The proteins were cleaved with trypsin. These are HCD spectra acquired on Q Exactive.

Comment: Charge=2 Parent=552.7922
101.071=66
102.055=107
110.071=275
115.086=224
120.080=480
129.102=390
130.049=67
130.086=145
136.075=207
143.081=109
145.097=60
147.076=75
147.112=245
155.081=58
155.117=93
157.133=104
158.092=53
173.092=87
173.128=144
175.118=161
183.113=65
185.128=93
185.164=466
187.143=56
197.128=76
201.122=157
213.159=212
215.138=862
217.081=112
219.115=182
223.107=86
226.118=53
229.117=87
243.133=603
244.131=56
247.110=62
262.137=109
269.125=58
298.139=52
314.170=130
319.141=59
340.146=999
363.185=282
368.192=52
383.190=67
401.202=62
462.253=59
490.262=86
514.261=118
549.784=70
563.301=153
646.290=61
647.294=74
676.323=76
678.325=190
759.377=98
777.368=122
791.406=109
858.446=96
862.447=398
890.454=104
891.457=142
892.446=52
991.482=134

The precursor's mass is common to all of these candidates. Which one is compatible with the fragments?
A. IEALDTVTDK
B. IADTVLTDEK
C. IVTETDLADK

Answer: A
b and y ions with a match: 11 for A, 4 for B and 4 for C.

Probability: 99%
Ion assignments:
- 215.138: a2
- 243.133: b2
- 862.447: y8
- 129.102: y1-18
- 363.185: y3
- 147.112: y1
- 678.325: y6
- 563.301: y5
- 130.086: y1-17
- 991.482: y9
- 314.170: b3
- 262.137: y2
- 791.406: y7
- 102.055: imm. E
- 401.202: int. ALDT
- 462.253: y4
- 244.131: y2-18